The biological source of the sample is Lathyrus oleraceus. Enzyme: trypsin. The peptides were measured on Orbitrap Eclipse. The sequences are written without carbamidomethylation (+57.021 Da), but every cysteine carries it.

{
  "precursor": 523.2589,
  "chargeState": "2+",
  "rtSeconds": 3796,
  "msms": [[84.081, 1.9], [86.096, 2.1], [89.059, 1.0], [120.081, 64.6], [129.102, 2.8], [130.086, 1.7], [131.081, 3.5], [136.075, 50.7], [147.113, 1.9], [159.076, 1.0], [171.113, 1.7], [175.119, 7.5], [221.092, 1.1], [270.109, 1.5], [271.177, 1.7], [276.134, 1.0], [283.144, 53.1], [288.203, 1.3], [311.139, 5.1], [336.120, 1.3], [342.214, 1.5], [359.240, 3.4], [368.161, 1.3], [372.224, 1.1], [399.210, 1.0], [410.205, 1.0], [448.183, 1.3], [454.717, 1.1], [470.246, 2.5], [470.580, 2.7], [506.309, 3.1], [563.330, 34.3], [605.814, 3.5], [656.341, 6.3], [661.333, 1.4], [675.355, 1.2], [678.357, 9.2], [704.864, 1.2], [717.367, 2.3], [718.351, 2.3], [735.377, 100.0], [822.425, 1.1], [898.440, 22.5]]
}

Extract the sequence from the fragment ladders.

Given a precursor m/z of 523.2589 and a charge of 2+, the neutral mass equals 1044.503 Da.

y series, reading in from the C-terminus, initial value water plus a proton (19.018):
y1 175.119: +156.101 = R
y2 288.203: +113.084 = L/I
y3 359.240: +71.037 = A
y4 506.309: +147.069 = F
y5 563.330: +57.021 = G
y6 678.357: +115.027 = D
y7 735.377: +57.020 = G
y8 898.440: +163.063 = Y
Remainder from the last y ion to MH+: 147.07 = F

Stepping through the b ions from the N-terminus, beginning from a proton (1.007):
b2 311.139: +310.132 = perhaps F + Y (order unknown)
b3 368.161: +57.022 = G

The match is FYGDGFAIR (calculated mass 1044.503 Da). Note that the steps do not separate L from I.

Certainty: 99%
Ion assignments: y1 +R 175.12, y2 +I 288.20, y3 +A 359.24, y4 +F 506.31, y5 +G 563.33, y6 +D 678.36, y7 +G 735.38, y8 +Y 898.44, b2 +FY 311.14, b3 +G 368.16, y2-NH3 271.18, y3-NH3 342.21, y6-NH3 661.33, y7-H2O 717.37, y7-NH3 718.35, a2 283.14, YG internal 221.09, GFA internal 276.13, YGD internal 336.12, immonium L/I 86.10, immonium F 120.08, immonium Y 136.08